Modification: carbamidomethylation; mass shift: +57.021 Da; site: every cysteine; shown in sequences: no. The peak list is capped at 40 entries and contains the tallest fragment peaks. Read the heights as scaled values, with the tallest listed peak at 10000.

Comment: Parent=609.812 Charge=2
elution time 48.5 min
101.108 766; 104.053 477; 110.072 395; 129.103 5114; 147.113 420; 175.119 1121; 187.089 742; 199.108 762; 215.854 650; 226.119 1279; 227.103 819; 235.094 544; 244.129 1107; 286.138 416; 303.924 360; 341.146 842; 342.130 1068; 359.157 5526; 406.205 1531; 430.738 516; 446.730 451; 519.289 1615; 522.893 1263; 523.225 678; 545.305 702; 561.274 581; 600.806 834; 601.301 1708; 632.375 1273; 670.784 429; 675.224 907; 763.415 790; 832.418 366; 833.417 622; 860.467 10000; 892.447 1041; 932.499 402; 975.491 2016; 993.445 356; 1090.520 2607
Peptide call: KDDPMLLSSGR
Reliability: 99%
Other contenders: none
Elemental formula: C50H87N15O18S; Monoisotopic mass: 1217.6074 Da; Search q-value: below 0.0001; From protein: Protein-L-isoaspartate(D-aspartate) O-methyltransferase (Pcmt1, P23506); Position in protein: 125-135; Protein's organism: Mus musculus; Neutral mass: 1217.609 Da; Order not fixed by the main ion series: S8-G10
What each peak is: y(1) 175.119, y(4) 406.205, y(5) 519.289, y(6) 632.375, y(7) 763.415, y(8) 860.467, y(8)^2+ 430.738, y(9) 975.491, y(10) 1090.520, b(2) 244.129, b(3) 359.157, b(2)-18 226.119, b(2)-17 227.103, b(3)-18 341.146, b(3)-17 342.130, a(1) 101.108, p-18^2+ 600.806, p-17^2+ 601.301, immonium M 104.053

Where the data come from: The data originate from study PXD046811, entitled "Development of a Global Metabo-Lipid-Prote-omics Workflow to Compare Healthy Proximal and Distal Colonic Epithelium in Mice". The sample comes from Mus musculus. Recorded for this sample: genotype: wild type; health: healthy. Proteolytic enzyme: trypsin. Run on Q Exactive HF-X, fragmented with HCD.